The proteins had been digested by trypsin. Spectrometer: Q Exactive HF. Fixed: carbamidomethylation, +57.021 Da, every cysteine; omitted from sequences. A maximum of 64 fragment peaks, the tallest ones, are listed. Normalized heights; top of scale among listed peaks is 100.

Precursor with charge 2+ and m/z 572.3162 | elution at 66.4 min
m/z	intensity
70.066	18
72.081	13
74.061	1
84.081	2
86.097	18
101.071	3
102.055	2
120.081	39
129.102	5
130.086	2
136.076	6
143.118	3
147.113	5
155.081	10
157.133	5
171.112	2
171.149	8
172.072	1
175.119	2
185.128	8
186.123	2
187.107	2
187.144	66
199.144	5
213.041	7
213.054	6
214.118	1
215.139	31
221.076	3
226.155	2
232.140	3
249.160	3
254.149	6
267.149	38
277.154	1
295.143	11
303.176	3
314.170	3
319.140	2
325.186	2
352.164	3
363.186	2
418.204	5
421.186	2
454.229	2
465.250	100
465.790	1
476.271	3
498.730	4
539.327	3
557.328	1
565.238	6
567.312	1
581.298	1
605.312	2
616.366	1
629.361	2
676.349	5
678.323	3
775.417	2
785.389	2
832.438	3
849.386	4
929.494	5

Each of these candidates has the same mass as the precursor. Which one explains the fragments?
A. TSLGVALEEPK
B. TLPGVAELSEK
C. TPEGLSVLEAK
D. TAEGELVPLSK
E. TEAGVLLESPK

B, sequence TLPGVAELSEK.

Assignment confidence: very strong
Ions assigned: 147.11 -> y1, 363.19 -> y3, 476.27 -> y4, 605.31 -> y5, 676.35 -> y6, 775.42 -> y7, 832.44 -> y8, 929.49 -> y9, 465.25 -> y9++, 215.14 -> b2, 129.10 -> y1-H2O, 130.09 -> y1-NH3, 74.06 -> a1, 187.14 -> a2, 143.12 -> int VA-CO, 155.08 -> int PG, 171.11 -> int VA, 254.15 -> int PGV, 314.17 -> int AEL, 325.19 -> int PGVA, 454.23 -> int PGVAE, 567.31 -> int PGVAEL, 70.07 -> imm P, 72.08 -> imm V, 84.08 -> imm K-NH3, 86.10 -> imm L/I, 102.06 -> imm E
Likely also present: FFGNLM[Oxidation]DAGR, charge 2, m/z 572.27; its peaks: 175.12 -> y1, 232.14 -> y2, 295.14 -> b2, 303.18 -> y3, 352.16 -> b3, 418.20 -> y4, 565.24 -> y5, 678.32 -> y6, 849.39 -> y8